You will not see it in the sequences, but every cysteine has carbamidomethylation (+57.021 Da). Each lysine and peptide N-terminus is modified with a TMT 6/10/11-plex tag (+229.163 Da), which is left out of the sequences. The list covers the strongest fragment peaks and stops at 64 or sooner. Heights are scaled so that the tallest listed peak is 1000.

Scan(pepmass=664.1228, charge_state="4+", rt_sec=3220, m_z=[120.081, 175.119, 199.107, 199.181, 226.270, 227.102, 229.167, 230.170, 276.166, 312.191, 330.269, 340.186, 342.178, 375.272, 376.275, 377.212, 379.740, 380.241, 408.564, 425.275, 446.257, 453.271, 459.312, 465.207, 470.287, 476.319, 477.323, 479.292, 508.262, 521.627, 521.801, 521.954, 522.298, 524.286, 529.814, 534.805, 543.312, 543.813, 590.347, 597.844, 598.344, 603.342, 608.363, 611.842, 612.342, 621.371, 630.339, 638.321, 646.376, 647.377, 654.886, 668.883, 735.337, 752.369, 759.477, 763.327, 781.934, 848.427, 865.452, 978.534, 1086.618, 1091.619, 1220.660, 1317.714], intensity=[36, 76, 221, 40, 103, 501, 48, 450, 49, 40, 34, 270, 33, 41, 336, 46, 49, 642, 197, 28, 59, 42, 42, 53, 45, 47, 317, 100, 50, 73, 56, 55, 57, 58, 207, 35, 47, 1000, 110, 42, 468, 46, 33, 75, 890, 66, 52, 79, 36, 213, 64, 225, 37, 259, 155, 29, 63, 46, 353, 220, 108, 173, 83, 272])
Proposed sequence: GKDPTEHIPEIILNNFTTR [high, 99%]
Modified residues: only the fixed ones
Formula: C113[13C]8H195N29[15N]2O35
Theoretical neutral mass: 2652.4641 Da
Bonds covered: 15 of 18
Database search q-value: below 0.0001
Protein match: Ribosome production factor 1 (RPF1, Q9H9Y2)
Position in protein: 236-254
Protein's organism: Homo sapiens
Neutral mass: 2652.462 Da
Residues the ladder does not order: G1-D3, P4-T5
Interpreted peaks: imm(F) = 120.081; y(1) = 175.119; internal-PT = 199.107; internal-PE = 227.102; whole tag = 230.170; y(2) = 276.166; internal-IPE = 340.186; internal-LNN = 342.178; y(3) = 377.212; b(3)^2 = 380.241; b(7)^3 = 408.564; b(8)^3 = 446.257; internal-IPEI = 453.271; internal-PTEH = 465.207; b(5)-H2O^2 = 470.287; b(5)^2 = 479.292; b(10)^3 = 521.627; y(4) = 524.286; b(6)-H2O^2 = 534.805; b(6)^2 = 543.813; b(7)-H2O^2 = 603.342; b(7)^2 = 612.342; y(5) = 638.321; b(8)^2 = 668.883; y(6)-NH3 = 735.337; y(6) = 752.369; b(3) = 759.477; b(10)^2 = 781.934; y(7)-NH3 = 848.427; y(7) = 865.452; y(8) = 978.534; b(6) = 1086.618; y(9) = 1091.619; y(10) = 1220.660; y(11) = 1317.714

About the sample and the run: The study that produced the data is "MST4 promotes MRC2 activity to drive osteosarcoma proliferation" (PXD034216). The sample under study is from Homo sapiens. Sample details: strain: SaOS-2; material: osteosarcoma cells; tmt mix: MST4 overexpression and empty vector control, three replicates each. The digestion used trypsin. Instrument: Orbitrap Fusion, HCD.